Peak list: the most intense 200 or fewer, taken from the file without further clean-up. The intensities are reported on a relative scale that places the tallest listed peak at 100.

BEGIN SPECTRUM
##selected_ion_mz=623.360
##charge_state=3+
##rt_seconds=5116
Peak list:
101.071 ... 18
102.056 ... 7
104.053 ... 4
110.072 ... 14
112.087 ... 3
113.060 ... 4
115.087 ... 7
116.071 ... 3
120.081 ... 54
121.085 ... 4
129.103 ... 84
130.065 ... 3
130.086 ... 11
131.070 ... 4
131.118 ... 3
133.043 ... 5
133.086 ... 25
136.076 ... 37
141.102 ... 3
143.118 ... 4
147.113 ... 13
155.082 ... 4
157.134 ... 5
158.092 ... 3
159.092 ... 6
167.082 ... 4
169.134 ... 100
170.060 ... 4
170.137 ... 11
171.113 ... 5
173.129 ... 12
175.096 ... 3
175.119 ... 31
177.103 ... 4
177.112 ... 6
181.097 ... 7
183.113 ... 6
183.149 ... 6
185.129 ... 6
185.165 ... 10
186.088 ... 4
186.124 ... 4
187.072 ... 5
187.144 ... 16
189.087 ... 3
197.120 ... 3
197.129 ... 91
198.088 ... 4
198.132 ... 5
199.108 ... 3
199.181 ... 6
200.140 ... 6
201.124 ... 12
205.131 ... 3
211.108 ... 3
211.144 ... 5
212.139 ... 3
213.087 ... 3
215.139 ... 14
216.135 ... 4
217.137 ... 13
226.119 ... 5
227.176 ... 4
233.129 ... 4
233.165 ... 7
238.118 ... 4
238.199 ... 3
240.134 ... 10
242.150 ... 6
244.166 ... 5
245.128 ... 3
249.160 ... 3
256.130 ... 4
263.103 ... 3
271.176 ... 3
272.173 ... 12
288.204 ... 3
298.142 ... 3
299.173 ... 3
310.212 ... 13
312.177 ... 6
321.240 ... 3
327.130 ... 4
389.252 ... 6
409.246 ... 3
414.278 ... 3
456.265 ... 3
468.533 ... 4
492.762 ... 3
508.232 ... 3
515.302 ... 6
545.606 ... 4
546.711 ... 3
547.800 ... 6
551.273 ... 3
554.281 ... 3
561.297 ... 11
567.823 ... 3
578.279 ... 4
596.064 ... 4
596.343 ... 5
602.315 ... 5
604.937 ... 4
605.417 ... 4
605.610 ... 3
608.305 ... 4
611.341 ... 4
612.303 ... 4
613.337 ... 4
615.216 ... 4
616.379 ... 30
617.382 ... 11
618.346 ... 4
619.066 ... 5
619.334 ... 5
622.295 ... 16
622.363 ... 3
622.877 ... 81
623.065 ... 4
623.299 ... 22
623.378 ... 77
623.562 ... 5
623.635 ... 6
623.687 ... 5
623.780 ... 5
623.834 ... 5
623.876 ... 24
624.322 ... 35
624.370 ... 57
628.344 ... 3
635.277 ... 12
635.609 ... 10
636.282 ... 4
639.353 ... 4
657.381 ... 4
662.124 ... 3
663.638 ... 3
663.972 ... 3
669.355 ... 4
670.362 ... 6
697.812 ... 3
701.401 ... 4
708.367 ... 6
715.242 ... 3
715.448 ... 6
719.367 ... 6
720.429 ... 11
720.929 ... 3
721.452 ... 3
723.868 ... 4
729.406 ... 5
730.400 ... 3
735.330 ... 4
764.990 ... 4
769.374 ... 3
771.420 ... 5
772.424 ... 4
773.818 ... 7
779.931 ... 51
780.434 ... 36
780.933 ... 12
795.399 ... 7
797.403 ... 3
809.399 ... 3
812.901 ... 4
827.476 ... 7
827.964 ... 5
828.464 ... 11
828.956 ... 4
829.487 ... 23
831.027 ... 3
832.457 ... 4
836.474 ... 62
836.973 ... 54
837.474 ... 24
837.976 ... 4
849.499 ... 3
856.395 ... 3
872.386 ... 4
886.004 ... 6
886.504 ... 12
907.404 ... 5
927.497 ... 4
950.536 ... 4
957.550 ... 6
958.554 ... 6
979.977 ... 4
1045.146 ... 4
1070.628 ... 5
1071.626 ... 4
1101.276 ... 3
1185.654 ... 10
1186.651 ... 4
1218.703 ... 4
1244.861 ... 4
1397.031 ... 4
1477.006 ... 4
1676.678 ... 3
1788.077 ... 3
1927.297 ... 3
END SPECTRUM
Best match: PVITGSKDLQNVNITLR - very high
Modified residues: none
Chemical formula: C81H142N24O26
Theoretical neutral mass: 1867.0527 Da
Protein: Prohibitin 1 (PHB1, P35232)
Protein positions: 77-93
Measured neutral mass: 1867.058 Da
Residues the ladder does not order: G5-S6, N13-I14
Peak annotations: 101.071 [imm Q] | 112.087 [imm R-NH3] | 158.092 [y(1)-NH3] | 169.134 [a(2)] | 170.137 [a(2) iso1] | 175.119 [y(1)] | 186.124 [y(3)-H2O(2+)] | 197.129 [b(2)] | 198.132 [b(2) iso1] | 271.176 [y(2)-NH3] | 288.204 [y(2)] | 310.212 [b(3)] | 389.252 [y(3)] | 456.265 [b(9)(2+)] | 616.379 [y(5)] | 617.382 [y(5) iso1] | 657.381 [y(11)(2+)] | 715.448 [y(6)] | 729.406 [y(13)(2+)] | 771.420 [y(14)-NH3(2+)] | 779.931 [y(14)(2+)] | 780.434 [y(14)(2+) iso1] | 780.933 [y(14)(2+) iso2] | 827.476 [y(15)-H2O(2+)] | 827.964 [y(15)-NH3(2+)] | 829.487 [y(7)] | 836.474 [y(15)(2+)] | 836.973 [y(15)(2+) iso1] | 837.474 [y(15)(2+) iso2] | 837.976 [y(15)(2+) iso3] | 886.004 [y(16)(2+)] | 886.504 [y(16)(2+) iso1] | 957.550 [y(8)] | 958.554 [y(8) iso1] | 1070.628 [y(9)] | 1071.626 [y(9) iso1] | 1185.654 [y(10)] | 1186.651 [y(10) iso1]

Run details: Source species: Homo sapiens. Recorded for this sample: strain: K562; material: nuclear fraction; extract: total protein; method: nanoLC-MS/MS Q Exactive Plus, data-dependent; fraction: unfractionated. The technique used to fragment the peptides was HCD.